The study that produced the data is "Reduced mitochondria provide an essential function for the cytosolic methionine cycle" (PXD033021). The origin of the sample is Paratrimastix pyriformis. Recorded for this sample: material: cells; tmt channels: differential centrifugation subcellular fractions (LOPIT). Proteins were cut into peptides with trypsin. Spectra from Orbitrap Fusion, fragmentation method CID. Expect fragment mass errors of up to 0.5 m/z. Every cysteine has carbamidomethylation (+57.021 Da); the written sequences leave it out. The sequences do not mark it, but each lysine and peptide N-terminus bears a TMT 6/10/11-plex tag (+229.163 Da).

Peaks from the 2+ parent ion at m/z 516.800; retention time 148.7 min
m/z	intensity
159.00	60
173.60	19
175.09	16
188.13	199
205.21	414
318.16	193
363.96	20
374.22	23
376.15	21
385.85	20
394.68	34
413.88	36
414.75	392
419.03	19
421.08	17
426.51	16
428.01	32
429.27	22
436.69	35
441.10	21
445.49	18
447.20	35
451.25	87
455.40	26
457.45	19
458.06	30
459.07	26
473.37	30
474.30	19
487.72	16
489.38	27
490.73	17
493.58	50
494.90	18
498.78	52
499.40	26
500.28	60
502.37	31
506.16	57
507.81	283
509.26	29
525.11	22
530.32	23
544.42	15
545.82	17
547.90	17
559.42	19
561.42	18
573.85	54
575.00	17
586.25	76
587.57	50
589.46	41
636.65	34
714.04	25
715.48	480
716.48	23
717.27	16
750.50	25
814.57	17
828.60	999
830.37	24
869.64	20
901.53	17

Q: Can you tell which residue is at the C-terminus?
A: Tryptophan, i.e. W.

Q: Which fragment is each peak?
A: 828.60 = b6, 715.48 = b5, 205.21 = y1, 507.81 = prec-H2O^2, 188.13 = y1-NH3, 318.16 = y2, 586.25 = b4, 159.00 = Imm-W, 447.20 = y3, 473.37 = b3, 455.40 = b3-H2O, 374.22 = b2, 429.27 = y3-H2O

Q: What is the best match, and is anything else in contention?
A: SGVLELW (prob. 0.99)

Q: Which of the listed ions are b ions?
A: b2, b3, b4, b5 and b6.

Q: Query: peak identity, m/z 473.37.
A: Peak at m/z 473.37, assigned b3: the first 3 residues (SGV), charge 1+.

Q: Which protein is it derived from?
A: U3 small nucleolar RNA-associated protein 12 (PAPYR_6107, A0ABQ8UIC0), residues 696 to 702.

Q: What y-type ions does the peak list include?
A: y1, y2 and y3.